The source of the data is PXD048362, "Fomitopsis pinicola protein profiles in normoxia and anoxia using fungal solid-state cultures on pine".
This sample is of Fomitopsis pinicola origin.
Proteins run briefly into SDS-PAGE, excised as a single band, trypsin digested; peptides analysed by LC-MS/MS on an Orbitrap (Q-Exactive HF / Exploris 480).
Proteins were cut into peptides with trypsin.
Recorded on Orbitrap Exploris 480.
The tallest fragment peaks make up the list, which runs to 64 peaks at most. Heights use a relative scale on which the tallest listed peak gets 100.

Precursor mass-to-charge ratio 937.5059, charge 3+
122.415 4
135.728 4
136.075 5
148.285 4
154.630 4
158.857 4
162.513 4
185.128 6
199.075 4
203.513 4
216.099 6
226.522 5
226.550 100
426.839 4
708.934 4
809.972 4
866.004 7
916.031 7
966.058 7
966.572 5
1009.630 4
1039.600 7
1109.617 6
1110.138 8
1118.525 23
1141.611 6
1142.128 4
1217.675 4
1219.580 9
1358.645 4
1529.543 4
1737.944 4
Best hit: ALENTGM(+15.99)FTVLSDIHRPVAGLLNVAR (0.60)
Measured neutral mass: 2809.496 Da
Annotated peaks:
1009.630,y10+
866.004,y16++
966.058,y18++
1039.600,y19++
1141.611,y21++
185.128,b2+
1109.617,y21-CH4SO++